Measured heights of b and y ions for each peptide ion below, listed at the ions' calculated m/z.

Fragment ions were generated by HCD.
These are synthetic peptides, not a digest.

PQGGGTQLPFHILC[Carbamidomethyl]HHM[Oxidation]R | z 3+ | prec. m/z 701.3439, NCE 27
175.119[27] = y1
226.119[412] = b2
283.140[53] = b3
459.213[19] = y3
560.269[57] = y8^2+
560.780[151] = b11^2+
596.272[53] = y4
617.322[73] = b12^2+
682.329[167] = y10^2+
738.871[77] = y11^2+
739.373[89] = b8
756.303[59] = y5
802.900[17] = y12^2+
853.424[24] = y13^2+
869.387[103] = y6
910.446[95] = y15^2+
938.957[999] = y16^2+
982.471[71] = y7
983.495[56] = b10
1002.986[113] = y17^2+
1119.530[21] = y8
1363.651[20] = y10

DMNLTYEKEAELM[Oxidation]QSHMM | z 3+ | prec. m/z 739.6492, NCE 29
150.058[326] = y1
247.075[438] = b2
281.099[82] = y2
361.118[766] = b3
418.158[180] = y3
447.188[139] = y7^2+
474.202[163] = b4
505.190[134] = y4
633.248[146] = y5
675.796[203] = y11^2+
780.284[280] = y6
821.849[505] = y13^2+
872.373[999] = y14^2+
893.368[222] = y7
928.915[189] = y15^2+
985.936[444] = y16^2+
1022.410[140] = y8
1093.448[143] = y9
1222.490[101] = y10

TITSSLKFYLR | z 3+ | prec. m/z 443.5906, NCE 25
175.119[15] = y1
215.139[83] = b2
288.203[7] = y2
299.671[4] = y4^2+
316.187[4] = b3
363.719[11] = y5^2+
420.261[7] = y6^2+
451.266[26] = y3
463.777[43] = y7^2+
507.293[80] = y8^2+
557.816[999] = y9^2+
598.335[77] = y4
614.358[78] = y10^2+
726.430[44] = y5
839.514[13] = y6
926.546[17] = y7
1013.578[5] = y8